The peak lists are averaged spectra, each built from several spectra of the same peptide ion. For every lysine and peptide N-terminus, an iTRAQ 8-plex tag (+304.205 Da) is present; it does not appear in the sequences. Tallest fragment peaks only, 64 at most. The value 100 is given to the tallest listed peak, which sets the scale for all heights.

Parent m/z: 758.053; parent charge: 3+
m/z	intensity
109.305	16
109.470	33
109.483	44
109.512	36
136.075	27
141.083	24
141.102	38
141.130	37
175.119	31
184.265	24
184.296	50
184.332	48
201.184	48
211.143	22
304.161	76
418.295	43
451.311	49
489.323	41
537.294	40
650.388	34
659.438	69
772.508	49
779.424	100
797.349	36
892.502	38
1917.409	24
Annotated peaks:
175.12	y1
304.16	y2
797.35	y7
537.29	b2
650.39	b3
779.42	b4
892.50	b5
Sequence: TMLELLNQLDGFSSDER (90%)
Molecular formula: C90[13C]7H158N25[15N]O34S
Calculated mass: 2271.1360 Da
Residues the ladder does not order: T1-M2, L6-D10, G11-D15

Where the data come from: Taxon: Arabidopsis thaliana. Fragmentation was done with HCD.